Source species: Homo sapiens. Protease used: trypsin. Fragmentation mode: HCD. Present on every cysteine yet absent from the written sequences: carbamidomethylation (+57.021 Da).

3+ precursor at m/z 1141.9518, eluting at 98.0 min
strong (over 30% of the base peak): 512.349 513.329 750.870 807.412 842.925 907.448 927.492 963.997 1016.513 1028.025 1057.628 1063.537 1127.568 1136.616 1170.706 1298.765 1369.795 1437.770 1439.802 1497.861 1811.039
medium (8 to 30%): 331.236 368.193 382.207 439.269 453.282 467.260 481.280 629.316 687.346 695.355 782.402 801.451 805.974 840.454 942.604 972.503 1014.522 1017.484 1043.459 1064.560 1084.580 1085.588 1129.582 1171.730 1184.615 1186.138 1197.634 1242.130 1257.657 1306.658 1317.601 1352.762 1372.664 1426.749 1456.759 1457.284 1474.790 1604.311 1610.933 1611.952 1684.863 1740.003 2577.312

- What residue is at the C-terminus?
  K (lysine).

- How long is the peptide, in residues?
  Residues: 30.

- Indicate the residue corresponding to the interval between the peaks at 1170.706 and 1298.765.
  The gap equals 128.059 and corresponds to glutamine (Q), which has a residue mass of 128.059.

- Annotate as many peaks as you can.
  y3 +LAK = 331.24, y8 = 942.60, y9 +D = 1057.63, y10 +I = 1170.71, y11 +Q = 1298.77, y12 +A = 1369.80, y13 +Q = 1497.86, y14 +L = 1610.93, y14^2+ = 805.97, y15 +E = 1740.00, y16 +A = 1811.04, b9 = 1016.51, b10 +L = 1129.58, b11 +Q = 1257.66, b11^2+ = 629.32, b12 +D = 1372.66, b13^2+ +Q = 750.87, b14^2+ +I = 807.41, b15 +A = 1684.86, b15^2+ = 842.93, b16^2+ +E = 907.45, b17^2+ +L = 964.00, b18^2+ +Q = 1028.03, b19^2+ +A = 1063.54, b20^2+ +Q = 1127.57, b25^2+ = 1426.75, y12-NH3 = 1352.76, b7-H2O = 782.40, b26-NH3^2+ = 1474.79

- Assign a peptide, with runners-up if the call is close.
  RKLDGETTDLQDQIAELQAQIDELKLQLAK
Probability: 98%

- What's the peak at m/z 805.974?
  m/z 805.974 is y14^2+: the last 14 residues (LQAQIDELKLQLAK), charge 2+.